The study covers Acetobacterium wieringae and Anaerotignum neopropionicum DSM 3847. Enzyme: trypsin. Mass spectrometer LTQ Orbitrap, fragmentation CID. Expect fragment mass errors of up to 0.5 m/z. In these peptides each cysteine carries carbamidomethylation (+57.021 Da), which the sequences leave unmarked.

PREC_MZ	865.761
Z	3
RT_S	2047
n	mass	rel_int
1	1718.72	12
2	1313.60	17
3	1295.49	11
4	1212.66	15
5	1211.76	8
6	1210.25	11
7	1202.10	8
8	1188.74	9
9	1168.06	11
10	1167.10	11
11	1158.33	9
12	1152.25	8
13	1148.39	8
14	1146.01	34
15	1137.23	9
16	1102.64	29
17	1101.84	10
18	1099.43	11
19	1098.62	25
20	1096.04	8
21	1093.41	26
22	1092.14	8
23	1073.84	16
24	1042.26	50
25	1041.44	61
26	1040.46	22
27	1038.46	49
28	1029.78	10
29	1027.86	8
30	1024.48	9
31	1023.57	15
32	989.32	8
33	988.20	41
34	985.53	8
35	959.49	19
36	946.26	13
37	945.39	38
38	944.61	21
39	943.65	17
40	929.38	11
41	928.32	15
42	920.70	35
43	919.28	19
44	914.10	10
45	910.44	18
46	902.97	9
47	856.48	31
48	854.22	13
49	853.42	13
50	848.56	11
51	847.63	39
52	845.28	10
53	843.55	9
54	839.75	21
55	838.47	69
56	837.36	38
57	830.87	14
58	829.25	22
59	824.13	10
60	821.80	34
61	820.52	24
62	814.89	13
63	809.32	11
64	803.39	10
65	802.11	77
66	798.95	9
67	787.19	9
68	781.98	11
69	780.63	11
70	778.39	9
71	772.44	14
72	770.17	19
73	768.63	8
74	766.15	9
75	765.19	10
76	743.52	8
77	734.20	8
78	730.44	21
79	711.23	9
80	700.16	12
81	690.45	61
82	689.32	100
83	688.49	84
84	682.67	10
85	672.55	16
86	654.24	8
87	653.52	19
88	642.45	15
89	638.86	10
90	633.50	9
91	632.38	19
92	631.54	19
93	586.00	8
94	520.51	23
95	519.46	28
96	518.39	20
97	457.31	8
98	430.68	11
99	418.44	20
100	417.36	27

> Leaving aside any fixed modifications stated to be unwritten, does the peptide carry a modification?
The answer is no.

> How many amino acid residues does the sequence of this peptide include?
The peptide is 25 residues long.

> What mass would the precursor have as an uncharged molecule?
Using (m/z − 1.00728) × 3, the mass is 2594.261 Da.

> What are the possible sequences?
1) DFEGATGMITIDANGDATKNEAIIK	99%

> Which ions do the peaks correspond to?
y14++ at 730.44; y15++ at 787.19; b8 at 809.32; y16++ at 837.36; y18++ at 959.49; y19++ at 988.20; b10 at 1023.57; b10 13C at 1024.48; y20++ at 1038.46; y10 or y22++ at 1102.64; y23++ at 1167.10

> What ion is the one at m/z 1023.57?
Ion: b10. m/z: 1023.57. Corresponds to the first 10 residues (DFEGATGMIT), charge 1+.

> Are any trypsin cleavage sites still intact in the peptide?
Missed cleavages: 1; C-terminal to K19.

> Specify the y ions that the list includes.
y14, y15, y16, y18, y19, y20 and y23.

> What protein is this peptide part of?
ABC transporter substrate-binding protein (ACWI_18110, A0A1F2PH00, Acetobacterium wieringae), residues 349 to 373; number of other genes with the same peptide: 1.